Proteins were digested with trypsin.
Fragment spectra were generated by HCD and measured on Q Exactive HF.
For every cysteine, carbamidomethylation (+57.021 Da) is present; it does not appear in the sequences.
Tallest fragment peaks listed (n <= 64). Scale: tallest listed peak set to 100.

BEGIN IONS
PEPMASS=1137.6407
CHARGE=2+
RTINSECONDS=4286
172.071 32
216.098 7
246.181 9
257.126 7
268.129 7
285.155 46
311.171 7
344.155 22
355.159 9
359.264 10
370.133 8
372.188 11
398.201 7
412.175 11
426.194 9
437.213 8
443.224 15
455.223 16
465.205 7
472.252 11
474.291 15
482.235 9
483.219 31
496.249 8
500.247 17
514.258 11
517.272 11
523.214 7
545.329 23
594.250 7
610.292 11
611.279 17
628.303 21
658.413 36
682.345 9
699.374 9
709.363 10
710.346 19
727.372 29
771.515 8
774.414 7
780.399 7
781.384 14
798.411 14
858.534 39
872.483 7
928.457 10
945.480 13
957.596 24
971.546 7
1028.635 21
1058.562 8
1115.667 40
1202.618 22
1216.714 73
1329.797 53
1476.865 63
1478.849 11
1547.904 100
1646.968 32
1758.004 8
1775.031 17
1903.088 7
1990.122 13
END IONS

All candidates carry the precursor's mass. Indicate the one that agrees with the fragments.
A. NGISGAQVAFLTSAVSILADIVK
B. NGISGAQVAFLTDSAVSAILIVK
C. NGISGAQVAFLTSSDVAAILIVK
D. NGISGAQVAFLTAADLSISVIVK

A, NGISGAQVAFLTSAVSILADIVK. Matches (b and y ions) = 26 for A, 20 for B, 21 for C and 20 for D.

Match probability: 0.99
What each peak is:
| m/z | ion |
|---|---|
| 172.071 | b2 |
| 216.098 | internal-SGA |
| 246.181 | y2 |
| 257.126 | internal-GAQ |
| 268.129 | b3-NH3 |
| 285.155 | b3 |
| 344.155 | internal-SGAQ |
| 355.159 | b4-NH3 |
| 359.264 | y3 |
| 372.188 | b4 |
| 472.252 | a6 |
| 474.291 | y4 |
| 482.235 | b6-H2O |
| 483.219 | b6-NH3 |
| 500.247 | b6 |
| 545.329 | y5 |
| 610.292 | b7-H2O |
| 611.279 | b7-NH3 |
| 628.303 | b7 |
| 658.413 | y6 |
| 699.374 | a8 |
| 709.363 | b8-H2O |
| 710.346 | b8-NH3 |
| 727.372 | b8 |
| 780.399 | b9-H2O |
| 781.384 | b9-NH3 |
| 798.411 | b9 |
| 858.534 | y8 |
| 928.457 | b10-NH3 |
| 945.480 | b10 |
| 957.596 | y9 |
| 1028.635 | y10 |
| 1058.562 | b11 |
| 1115.667 | y11 |
| 1216.714 | y12 |
| 1329.797 | y13 |
| 1476.865 | y14 |
| 1547.904 | y15 |
| 1646.968 | y16 |
| 1758.004 | y17-NH3 |
| 1775.031 | y17 |
| 1903.088 | y19 |
| 1990.122 | y20 |